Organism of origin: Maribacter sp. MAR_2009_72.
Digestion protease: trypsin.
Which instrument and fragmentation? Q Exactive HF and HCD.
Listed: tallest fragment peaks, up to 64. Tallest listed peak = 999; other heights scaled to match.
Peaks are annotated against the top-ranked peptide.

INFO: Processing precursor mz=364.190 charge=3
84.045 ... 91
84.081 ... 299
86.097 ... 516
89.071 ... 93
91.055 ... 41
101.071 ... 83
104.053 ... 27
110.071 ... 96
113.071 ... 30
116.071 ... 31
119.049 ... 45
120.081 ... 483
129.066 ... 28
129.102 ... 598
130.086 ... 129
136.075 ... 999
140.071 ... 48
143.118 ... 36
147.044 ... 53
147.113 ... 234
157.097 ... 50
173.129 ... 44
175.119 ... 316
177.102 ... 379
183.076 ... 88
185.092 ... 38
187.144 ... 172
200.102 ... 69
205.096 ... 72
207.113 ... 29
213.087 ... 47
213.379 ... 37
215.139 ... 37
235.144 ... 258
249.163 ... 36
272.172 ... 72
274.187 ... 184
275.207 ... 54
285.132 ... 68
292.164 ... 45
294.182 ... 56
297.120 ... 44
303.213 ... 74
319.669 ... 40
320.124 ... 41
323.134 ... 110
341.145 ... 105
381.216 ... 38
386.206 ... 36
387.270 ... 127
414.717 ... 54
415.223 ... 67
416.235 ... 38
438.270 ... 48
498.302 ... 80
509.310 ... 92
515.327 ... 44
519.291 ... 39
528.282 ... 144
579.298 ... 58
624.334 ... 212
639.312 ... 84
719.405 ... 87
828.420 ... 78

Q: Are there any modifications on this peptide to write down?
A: Modifications to report: none.

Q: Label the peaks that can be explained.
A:
Imm-K-NH3 84.081
Imm-F 120.081
y1-H2O 129.102
y1-NH3 130.086
Imm-Y 136.075
y1 147.113
a2 235.144
y2 275.207
a3 292.164
internal GFD 320.124
y6^2 386.206
y7^2 414.717
y3 438.270
y4 509.310
y5 624.334
y7 828.420

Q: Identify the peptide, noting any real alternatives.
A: YVGFDAYKK [99%]